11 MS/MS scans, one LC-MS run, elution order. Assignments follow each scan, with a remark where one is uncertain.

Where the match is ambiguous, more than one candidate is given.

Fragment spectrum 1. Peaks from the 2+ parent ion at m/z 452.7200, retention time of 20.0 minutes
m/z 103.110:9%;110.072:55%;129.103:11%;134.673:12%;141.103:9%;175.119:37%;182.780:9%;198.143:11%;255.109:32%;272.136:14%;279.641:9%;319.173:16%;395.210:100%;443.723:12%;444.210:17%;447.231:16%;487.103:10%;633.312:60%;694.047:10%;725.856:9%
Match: RDWQSGR
Probability: 0.95
Interpreted peaks:
175.119: y1+
255.109: b2-NH3+
272.136: b2+
319.173: y3+
443.723: precursor-H2O++
444.210: precursor-NH3++
447.231: y4+
633.312: y5+

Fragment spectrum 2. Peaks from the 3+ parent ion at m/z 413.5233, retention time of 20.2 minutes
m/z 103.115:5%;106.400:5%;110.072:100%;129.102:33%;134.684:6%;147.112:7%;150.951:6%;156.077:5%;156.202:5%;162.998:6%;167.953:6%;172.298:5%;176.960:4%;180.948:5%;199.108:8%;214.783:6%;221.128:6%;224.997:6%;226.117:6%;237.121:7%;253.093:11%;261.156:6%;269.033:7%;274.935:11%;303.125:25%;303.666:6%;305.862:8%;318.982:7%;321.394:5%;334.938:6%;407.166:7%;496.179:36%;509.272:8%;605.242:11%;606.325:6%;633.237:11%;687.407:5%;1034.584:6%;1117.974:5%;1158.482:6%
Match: HDQDHPTFNK
Probability: 0.99
Interpreted peaks:
110.072: immonium H
129.102: y1-H2O+
147.112: y1+
199.108: internal-PT
253.093: b2+
261.156: y2+
303.666: y5++
407.166: b7-H2O++
496.179: b4+
509.272: y4+
605.242: a5+
606.325: y5+
633.237: b5+

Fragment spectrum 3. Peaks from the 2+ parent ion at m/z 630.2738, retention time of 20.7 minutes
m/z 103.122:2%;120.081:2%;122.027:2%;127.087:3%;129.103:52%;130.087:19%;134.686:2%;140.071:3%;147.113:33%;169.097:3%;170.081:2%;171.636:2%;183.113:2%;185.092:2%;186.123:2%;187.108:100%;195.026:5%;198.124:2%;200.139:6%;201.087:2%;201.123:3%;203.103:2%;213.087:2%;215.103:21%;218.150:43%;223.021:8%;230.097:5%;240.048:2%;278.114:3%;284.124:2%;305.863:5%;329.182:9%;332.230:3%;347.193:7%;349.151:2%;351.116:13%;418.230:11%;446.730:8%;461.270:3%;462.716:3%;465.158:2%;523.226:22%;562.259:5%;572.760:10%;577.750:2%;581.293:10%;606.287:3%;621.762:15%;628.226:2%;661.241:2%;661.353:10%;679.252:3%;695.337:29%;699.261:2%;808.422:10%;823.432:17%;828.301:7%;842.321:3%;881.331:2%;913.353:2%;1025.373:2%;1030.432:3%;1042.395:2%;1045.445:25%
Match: DVC[+119.0041]KNYAEAK
Probability: 0.40
Interpreted peaks:
129.103: y1-H2O+
130.087: y1-NH3+
147.113: y1+
187.108: a2+
200.139: y2-H2O+
201.087: internal-AE
201.123: y2-NH3+
215.103: b2+
218.150: y2+
278.114: internal-NY
329.182: y3-H2O+
347.193: y3+
349.151: internal-NYA
351.116: internal-C[+119.0041]K
418.230: y4+
465.158: internal-C[+119.0041]KN
523.226: y8++
572.760: y9++
581.293: y5+
621.762: precursor-NH3++
628.226: internal-C[+119.0041]KNY
661.241: b5-H2O+
679.252: b5+
695.337: y6+
823.432: y7+
842.321: b6+
913.353: b7+
1025.373: b8-NH3+
1042.395: b8+
1045.445: y8+

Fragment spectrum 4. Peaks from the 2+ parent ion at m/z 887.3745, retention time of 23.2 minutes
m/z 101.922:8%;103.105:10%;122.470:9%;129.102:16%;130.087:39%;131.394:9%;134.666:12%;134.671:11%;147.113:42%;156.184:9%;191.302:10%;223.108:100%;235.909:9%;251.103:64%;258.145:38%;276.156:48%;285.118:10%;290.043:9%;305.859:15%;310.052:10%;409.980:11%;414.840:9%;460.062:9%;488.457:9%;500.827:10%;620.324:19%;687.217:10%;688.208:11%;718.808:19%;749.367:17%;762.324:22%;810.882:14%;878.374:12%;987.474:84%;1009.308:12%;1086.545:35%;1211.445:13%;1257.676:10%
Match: SYSC[+119.0041]QVTHEGSTVEK
Probability: 0.40
Interpreted peaks:
129.102: y1-H2O+
130.087: y1-NH3+
147.113: y1+
223.108: a2+
251.103: b2+
258.145: y2-H2O+
276.156: y2+
310.052: internal-SC[+119.0041]
620.324: y6+
688.208: b5+
718.808: y12++
749.367: y7+
762.324: y13++
878.374: precursor-H2O++
987.474: y9+
1086.545: y10+
1211.445: b10+

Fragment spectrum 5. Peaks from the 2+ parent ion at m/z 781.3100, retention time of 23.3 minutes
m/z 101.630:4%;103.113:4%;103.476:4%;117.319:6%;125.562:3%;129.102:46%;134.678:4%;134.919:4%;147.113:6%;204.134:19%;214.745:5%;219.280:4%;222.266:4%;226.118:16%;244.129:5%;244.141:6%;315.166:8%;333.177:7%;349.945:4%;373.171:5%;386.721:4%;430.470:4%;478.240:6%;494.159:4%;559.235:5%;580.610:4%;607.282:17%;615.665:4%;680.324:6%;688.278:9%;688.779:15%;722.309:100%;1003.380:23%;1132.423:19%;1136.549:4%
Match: ADDKETC[+119.0041]FAEEGK
Probability: 0.40
Interpreted peaks:
129.102: y1-H2O+
147.113: y1+
204.134: y2+
315.166: y3-H2O+
333.177: y3+
373.171: internal-DKE
559.235: b5+
680.324: y6+
688.278: y11++
688.779: y11++ M+1
1003.380: y8+
1132.423: y9+

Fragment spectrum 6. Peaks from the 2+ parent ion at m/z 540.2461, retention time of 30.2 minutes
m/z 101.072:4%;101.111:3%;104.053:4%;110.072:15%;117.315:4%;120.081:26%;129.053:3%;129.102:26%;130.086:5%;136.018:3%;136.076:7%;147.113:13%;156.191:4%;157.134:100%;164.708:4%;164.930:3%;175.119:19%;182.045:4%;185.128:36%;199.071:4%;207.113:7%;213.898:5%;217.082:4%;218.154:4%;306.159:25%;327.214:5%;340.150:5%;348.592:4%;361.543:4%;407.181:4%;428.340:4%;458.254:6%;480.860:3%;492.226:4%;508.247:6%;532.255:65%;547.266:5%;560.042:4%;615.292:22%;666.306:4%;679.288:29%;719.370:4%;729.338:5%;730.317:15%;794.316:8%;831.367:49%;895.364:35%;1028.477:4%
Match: ALTDM[Oxidation]PQ[Deamidated]MR
Probability: 0.98
Interpreted peaks:
104.053: immonium M
157.134: a2+
175.119: y1+
185.128: b2+
199.071: internal-TD-H2O
217.082: internal-TD
306.159: y2+
340.150: y5++
508.247: precursor-CH4SO++
532.255: y4+
615.292: y5-CH4SO+
679.288: y5+
730.317: y6-CH4SO+
794.316: y6+
831.367: y7-CH4SO+
895.364: y7+

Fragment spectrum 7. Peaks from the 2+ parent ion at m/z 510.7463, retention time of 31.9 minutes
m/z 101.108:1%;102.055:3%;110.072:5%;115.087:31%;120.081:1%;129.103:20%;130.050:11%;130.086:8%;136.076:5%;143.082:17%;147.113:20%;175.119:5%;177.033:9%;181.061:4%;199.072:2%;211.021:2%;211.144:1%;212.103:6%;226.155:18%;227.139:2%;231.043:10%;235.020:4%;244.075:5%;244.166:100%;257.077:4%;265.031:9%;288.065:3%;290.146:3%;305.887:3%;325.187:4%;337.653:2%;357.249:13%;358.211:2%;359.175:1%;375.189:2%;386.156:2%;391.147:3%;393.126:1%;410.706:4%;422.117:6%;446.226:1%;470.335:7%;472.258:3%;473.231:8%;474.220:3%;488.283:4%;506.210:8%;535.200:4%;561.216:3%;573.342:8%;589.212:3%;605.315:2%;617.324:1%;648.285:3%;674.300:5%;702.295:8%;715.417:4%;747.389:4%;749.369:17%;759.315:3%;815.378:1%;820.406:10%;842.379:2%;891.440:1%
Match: AAC[+305.0682]LLPK
Probability: 0.40
Interpreted peaks:
101.108: immonium K
115.087: a2+
129.103: y1-H2O+
130.086: y1-NH3+
143.082: b2+
147.113: y1+
211.144: internal-LP
226.155: y2-H2O+
227.139: y2-NH3+
244.166: y2+
357.249: y3+
470.335: y4+
759.315: b5-H2O+

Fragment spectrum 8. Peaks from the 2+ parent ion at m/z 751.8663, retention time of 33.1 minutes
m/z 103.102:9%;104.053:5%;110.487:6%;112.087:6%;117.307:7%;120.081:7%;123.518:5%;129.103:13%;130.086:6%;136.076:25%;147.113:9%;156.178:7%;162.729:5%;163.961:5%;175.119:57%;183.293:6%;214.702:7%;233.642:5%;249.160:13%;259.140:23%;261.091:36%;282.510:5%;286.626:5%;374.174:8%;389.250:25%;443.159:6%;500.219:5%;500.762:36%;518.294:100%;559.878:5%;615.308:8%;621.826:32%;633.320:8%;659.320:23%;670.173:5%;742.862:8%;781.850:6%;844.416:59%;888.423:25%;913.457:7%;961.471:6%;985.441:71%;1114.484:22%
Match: MELERPGGN[Deamidated]EITR
Probability: 0.99
Interpreted peaks:
104.053: immonium M
112.087: immonium R-NH3
175.119: y1+
259.140: y2-NH3+
261.091: b2+
374.174: b3+
389.250: y3+
500.762: y9++
518.294: y4+
615.308: y5-H2O+
621.826: y11++
633.320: y5+
659.320: b5+
742.862: precursor-H2O++
844.416: y8+
985.441: b9+
1114.484: b10+

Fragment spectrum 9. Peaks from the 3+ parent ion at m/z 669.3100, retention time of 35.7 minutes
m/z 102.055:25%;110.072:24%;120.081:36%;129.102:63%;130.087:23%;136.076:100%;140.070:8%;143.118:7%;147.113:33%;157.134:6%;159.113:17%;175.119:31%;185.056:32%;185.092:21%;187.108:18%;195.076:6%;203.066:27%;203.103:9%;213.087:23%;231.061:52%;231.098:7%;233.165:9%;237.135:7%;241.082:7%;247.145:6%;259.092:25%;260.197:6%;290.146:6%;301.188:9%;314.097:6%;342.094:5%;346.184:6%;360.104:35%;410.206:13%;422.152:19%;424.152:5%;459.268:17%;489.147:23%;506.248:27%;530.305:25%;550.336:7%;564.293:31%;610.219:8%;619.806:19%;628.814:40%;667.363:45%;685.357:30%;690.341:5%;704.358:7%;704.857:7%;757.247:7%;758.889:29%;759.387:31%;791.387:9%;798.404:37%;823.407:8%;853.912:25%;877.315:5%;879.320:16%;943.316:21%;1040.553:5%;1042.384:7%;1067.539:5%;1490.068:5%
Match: DDEEFIESNKMHAINGR as its M+1 isotope
Probability: 0.99
Interpreted peaks:
102.055: immonium E
110.072: immonium H
120.081: immonium F
175.119: y1+
203.066: a2+
231.061: b2+
231.098: internal-EE-CO
241.082: internal-EE-H2O
259.092: internal-EE
342.094: b3-H2O+
346.184: y3+
360.104: b3+
459.268: y4+
489.147: b4+
530.305: y5+
564.293: y10++
619.806: y11-H2O++
628.814: y11++
667.363: y6+
685.357: y12++
758.889: y13++
759.387: y13++ M+1
798.404: y7+
823.407: y14++

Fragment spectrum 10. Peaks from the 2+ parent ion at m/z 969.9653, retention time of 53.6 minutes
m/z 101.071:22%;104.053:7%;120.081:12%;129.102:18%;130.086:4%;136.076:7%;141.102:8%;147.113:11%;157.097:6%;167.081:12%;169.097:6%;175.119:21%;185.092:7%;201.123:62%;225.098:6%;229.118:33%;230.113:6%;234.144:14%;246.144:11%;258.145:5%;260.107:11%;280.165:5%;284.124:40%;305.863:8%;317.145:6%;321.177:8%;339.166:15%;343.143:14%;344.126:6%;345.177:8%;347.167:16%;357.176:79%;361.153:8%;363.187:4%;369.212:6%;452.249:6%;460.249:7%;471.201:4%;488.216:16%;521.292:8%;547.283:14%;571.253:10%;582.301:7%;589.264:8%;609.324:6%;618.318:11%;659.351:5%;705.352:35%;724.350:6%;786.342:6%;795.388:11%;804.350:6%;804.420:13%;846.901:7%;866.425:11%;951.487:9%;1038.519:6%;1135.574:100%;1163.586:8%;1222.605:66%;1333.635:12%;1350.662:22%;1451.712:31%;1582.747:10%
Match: DIQMTQTTS[Formyl]SLSASLGDR
Probability: 0.30
Runners-up: DIQMTQTTSS[Formyl]LSASLGDR, probability 0.30; DIQMTQT[Formyl]TSSLSASLGDR, probability 0.15; DIQMTQTT[Formyl]SSLSASLGDR, probability 0.15
Too few site-determining ions to place the modification firmly.
Interpreted peaks (top candidate):
101.071: immonium Q
104.053: immonium M
175.119: y1+
201.123: a2+
229.118: b2+
230.113: internal-TQ
258.145: internal-SLG
260.107: internal-QM
339.166: b3-H2O+
343.143: internal-QMT-H2O
347.167: y3+
357.176: b3+
361.153: internal-QMT
460.249: y4+
488.216: b4+
547.283: y5+
571.253: b5-H2O+
589.264: b5+
618.318: y6+
705.352: y7+
846.901: y16-H2O++
1333.635: y13-NH3+
1350.662: y13+
1451.712: y14+
1582.747: y15+

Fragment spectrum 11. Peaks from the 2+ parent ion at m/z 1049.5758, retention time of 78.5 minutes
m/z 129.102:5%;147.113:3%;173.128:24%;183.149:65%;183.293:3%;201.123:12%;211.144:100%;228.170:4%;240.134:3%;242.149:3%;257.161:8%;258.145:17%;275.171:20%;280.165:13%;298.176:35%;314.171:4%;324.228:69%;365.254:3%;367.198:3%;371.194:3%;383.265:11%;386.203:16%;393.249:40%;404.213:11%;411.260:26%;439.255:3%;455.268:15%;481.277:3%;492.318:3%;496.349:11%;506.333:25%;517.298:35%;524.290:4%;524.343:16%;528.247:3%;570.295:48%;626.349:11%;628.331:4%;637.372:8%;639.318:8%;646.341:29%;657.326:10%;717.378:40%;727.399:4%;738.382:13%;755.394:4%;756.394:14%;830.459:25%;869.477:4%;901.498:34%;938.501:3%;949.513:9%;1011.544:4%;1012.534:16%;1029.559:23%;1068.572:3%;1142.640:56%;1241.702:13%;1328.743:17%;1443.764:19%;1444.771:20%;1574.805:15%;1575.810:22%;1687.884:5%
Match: SLPLLMDSVIQALAELEQK
Probability: 0.99
Interpreted peaks:
129.102: y1-H2O+
147.113: y1+
173.128: a2+
183.149: internal-LP-CO
201.123: b2+
211.144: internal-LP
242.149: internal-IQ
257.161: y2-H2O+
258.145: y2-NH3+
275.171: y2+
280.165: b3-H2O+
298.176: b3+
314.171: internal-LAE
324.228: internal-LPL
371.194: internal-LEQ
383.265: a4+
386.203: y3-H2O+
393.249: b4-H2O+
404.213: y3+
411.260: b4+
455.268: internal-PLLM
496.349: a5+
506.333: b5-H2O+
517.298: y4+
524.343: b5+
570.295: internal-PLLMD
628.331: y5-H2O+
637.372: b6-H2O+
646.341: y5+
657.326: internal-PLLMDS
717.378: y6+
830.459: y7+
901.498: y8+
938.501: b9-H2O+
949.513: y17++
1011.544: y9-H2O+
1012.534: y9-NH3+
1029.559: y9+
1142.640: y10+
1241.702: y11+
1328.743: y12+
1443.764: y13+
1444.771: y13+ M+1
1574.805: y14+
1575.810: y14+ M+1
1687.884: y15+

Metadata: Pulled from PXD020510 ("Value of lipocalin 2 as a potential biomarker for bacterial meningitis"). The sample was taken from Homo sapiens. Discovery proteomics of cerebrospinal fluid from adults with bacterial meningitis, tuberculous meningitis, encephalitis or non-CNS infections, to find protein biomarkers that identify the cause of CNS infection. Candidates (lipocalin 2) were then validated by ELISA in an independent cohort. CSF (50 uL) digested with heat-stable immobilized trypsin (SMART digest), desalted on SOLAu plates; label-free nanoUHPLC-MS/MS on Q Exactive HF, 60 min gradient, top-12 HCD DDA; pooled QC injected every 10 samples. Conditions of this sample: material: cerebrospinal fluid. Protein cleavage by trypsin. Instrument = Q Exactive HF.